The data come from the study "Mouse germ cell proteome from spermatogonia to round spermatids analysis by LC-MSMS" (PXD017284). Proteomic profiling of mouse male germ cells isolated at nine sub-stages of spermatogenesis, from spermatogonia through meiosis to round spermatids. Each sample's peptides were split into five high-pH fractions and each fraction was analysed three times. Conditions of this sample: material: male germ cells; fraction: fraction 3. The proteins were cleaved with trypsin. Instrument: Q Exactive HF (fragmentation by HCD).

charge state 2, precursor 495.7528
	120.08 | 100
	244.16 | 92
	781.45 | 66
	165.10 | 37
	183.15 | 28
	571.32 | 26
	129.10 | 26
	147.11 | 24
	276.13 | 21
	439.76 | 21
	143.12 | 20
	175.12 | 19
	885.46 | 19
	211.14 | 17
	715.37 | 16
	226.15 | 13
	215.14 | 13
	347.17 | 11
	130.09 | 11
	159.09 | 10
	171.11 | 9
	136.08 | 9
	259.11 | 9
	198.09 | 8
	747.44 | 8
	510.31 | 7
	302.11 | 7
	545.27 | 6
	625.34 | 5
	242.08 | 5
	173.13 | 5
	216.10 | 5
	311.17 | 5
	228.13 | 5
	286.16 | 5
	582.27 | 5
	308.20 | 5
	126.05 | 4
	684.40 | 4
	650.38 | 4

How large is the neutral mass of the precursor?
(m/z − 1.00728) × 2 = 989.491 Da.

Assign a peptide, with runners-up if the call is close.
1. FQAVWDPK [99%]

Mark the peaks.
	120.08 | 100 immonium F
	244.16 | 92 y2
	781.45 | 66 ?
	165.10 | 37 ?
	183.15 | 28 ?
	571.32 | 26 ?
	129.10 | 26 y1-18
	147.11 | 24 y1
	276.13 | 21 b2
	439.76 | 21 ?
	143.12 | 20 internal AV-28
	175.12 | 19 ?
	885.46 | 19 ?
	211.14 | 17 ?
	715.37 | 16 y6
	226.15 | 13 y2-18
	215.14 | 13 ?
	347.17 | 11 b3
	130.09 | 11 y1-17
	159.09 | 10 immonium W
	171.11 | 9 internal AV
	136.08 | 9 ?
	259.11 | 9 b2-17
	198.09 | 8 ?
	747.44 | 8 ?
	510.31 | 7 ?
	302.11 | 7 internal WD
	545.27 | 6 y4
	625.34 | 5 ?
	242.08 | 5 ?
	173.13 | 5 ?
	216.10 | 5 ?
	311.17 | 5 ?
	228.13 | 5 ?
	286.16 | 5 ?
	582.27 | 5 ?
	308.20 | 5 ?
	126.05 | 4 ?
	684.40 | 4 ?
	650.38 | 4 ?
Probable co-eluting peptide: LPPLPAVER/2 at m/z 496.30, with 175.12 y1; 211.14 b2; 308.20 b3; 571.32 y5; 684.40 y6; 781.45 y7